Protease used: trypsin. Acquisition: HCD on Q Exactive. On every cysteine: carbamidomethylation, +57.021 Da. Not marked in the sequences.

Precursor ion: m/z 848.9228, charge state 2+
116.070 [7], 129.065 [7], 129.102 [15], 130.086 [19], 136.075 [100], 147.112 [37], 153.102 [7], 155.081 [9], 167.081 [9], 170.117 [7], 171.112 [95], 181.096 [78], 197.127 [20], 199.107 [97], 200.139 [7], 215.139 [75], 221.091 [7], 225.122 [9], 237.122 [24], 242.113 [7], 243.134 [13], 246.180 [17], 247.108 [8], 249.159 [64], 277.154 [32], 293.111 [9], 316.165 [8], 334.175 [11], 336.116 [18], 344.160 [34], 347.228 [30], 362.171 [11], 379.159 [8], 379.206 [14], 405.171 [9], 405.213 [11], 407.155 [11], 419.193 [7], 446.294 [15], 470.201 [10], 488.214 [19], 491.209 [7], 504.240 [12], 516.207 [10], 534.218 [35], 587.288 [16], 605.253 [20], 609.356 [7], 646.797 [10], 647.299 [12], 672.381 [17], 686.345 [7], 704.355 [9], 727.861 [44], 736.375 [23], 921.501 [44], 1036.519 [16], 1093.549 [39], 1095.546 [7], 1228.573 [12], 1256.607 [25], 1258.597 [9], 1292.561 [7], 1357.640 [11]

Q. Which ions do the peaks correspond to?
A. y1+ +K at 147.112, y2+ +V at 246.180, y3+ +T at 347.228, y4+ +V at 446.294, y5+ +Y at 609.356, y9+ at 921.501, y10+ +D at 1036.519, y11+ +G at 1093.549, y12+ +Y at 1256.607, y13+ +T at 1357.640, y14++ +P at 727.861, b2+ +EI at 243.134, y1-H2O+ at 129.102, y1-NH3+ at 130.086, y7-NH3+ at 736.375, b2-H2O+ at 225.122, a2+ at 215.139, int(PGS) at 242.113, int(YGD) at 336.116, int(PTY-H2O) at 344.160, int(PTY) at 362.171, int(YGDA) at 407.155, int(PTYG) at 419.193, int(PGSYV) at 504.240, int(PTYGD) at 534.218, int(PTYGDA) at 605.253, Y immonium at 136.075

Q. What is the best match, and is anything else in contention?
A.
* EIPTYGDAPGSYVTVK (high, 99%)

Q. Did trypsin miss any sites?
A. No.

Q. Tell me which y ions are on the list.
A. y1, y2, y3, y4, y5, y9, y10, y11, y12, y13 and y14.

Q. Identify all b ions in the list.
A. b2.

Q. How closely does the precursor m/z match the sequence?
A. Since the calculated m/z is 848.9251, the error works out to -2.7 ppm.